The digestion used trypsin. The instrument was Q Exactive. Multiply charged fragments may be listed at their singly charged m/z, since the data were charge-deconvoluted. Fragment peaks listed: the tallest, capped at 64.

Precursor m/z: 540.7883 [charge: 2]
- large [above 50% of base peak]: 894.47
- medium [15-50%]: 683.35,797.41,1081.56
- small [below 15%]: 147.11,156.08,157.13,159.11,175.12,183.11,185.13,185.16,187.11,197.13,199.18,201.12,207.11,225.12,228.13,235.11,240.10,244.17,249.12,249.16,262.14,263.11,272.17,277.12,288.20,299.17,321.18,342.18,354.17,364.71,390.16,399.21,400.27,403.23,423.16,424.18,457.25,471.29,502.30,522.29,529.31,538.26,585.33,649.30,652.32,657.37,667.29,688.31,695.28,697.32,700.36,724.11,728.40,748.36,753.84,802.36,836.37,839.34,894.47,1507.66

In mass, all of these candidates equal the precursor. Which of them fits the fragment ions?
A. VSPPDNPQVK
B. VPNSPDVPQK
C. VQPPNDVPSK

Answer: A
b and y ion matches: 8 for A, 3 for B and 2 for C.

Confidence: confident, 99%
Fragment assignments:
m/z 894.47: y8
m/z 797.41: y7
m/z 147.11: y1
m/z 399.21: y7^2+
m/z 159.11: a2
m/z 187.11: b2
m/z 424.18: int PPDN
m/z 700.36: y6
m/z 228.13: int QV
m/z 585.33: y5
m/z 471.29: y4